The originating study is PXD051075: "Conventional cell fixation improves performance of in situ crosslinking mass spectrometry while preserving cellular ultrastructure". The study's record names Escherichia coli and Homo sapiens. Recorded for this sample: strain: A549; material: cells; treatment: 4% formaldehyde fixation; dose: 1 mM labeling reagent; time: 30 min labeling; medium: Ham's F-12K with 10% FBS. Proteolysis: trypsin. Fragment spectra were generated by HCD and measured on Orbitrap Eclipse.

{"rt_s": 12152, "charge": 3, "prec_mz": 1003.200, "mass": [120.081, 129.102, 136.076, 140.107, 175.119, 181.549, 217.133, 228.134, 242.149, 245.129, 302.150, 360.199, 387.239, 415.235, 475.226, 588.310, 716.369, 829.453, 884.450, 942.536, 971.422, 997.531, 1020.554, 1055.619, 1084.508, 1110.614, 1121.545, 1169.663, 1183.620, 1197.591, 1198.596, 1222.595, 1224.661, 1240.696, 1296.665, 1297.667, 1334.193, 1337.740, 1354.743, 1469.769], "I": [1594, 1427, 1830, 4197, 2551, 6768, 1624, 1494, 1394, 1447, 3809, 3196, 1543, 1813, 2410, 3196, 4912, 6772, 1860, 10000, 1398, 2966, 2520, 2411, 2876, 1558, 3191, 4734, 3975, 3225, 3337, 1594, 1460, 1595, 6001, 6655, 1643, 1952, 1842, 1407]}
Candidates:
1. IDDLK[Propionyl]NQILNLTTDNANILLQIDNAR, possible, 40%
Precursor neutral mass: 3006.578 Da
Fragment annotation:
942.536 → y8
829.453 → y7
716.369 → y6
1169.663 → y10
360.199 → y3
588.310 → y5
997.531 → precursor-NH3+++
175.119 → y1
1055.619 → y9
475.226 → y4
1354.743 → y12
1240.696 → y11
228.134 → internal LN
1469.769 → y13
242.149 → internal QI